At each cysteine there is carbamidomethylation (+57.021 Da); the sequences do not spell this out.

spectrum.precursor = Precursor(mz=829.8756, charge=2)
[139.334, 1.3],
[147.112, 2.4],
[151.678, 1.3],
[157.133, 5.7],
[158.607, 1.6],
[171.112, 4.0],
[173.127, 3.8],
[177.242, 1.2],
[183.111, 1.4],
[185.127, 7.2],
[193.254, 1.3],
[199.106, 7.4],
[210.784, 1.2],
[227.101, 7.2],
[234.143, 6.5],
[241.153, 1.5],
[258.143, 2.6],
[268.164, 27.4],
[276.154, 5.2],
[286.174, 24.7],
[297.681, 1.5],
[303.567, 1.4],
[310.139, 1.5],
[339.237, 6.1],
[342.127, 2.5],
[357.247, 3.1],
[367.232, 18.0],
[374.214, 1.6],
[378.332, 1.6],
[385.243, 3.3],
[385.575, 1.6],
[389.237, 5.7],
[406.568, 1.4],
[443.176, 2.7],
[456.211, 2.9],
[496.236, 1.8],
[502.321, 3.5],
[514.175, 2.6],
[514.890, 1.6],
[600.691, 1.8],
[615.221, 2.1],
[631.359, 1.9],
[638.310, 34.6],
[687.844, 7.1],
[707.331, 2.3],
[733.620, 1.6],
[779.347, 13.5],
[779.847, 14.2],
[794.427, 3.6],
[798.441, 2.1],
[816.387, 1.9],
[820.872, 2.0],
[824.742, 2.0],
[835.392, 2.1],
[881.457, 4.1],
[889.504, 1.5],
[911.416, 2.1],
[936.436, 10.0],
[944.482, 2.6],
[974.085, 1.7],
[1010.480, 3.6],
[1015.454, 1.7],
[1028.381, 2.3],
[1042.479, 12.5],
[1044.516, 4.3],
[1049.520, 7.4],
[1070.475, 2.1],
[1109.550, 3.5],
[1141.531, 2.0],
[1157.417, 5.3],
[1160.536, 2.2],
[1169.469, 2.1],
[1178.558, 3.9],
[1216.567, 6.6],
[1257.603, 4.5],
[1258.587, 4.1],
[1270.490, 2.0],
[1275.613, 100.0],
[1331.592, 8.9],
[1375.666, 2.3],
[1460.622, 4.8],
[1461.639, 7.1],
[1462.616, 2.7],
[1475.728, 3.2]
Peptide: TPEDGDYSYEIIEK - 99%
Mods: none
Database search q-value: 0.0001
Protein's organism: Homo sapiens
Observed mass: 1657.737 Da
Residues the ladder does not order: G5-D6
Peak annotations: 147.112 is y1; 171.112 is a2; 199.106 is b2; 258.143 is y2-H2O; 276.154 is y2; 310.139 is b3-H2O; 389.237 is y3; 443.176 is b4; 502.321 is y4; 615.221 is b6; 631.359 is y5; 779.347 is y13^2; 779.847 is y13^2 iso1; 794.427 is y6; 820.872 is parent-H2O^2; 881.457 is y7; 1028.381 is b9; 1044.516 is y8; 1141.531 is y9-H2O; 1157.417 is b10; 1216.567 is y10; 1270.490 is b11; 1331.592 is y11; 1460.622 is y12

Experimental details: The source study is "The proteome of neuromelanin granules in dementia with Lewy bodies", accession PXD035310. In terms of species, the sample is from Homo sapiens. Enzyme: trypsin. Tandem mass spectra were obtained on Orbitrap Fusion Lumos by means of HCD fragmentation.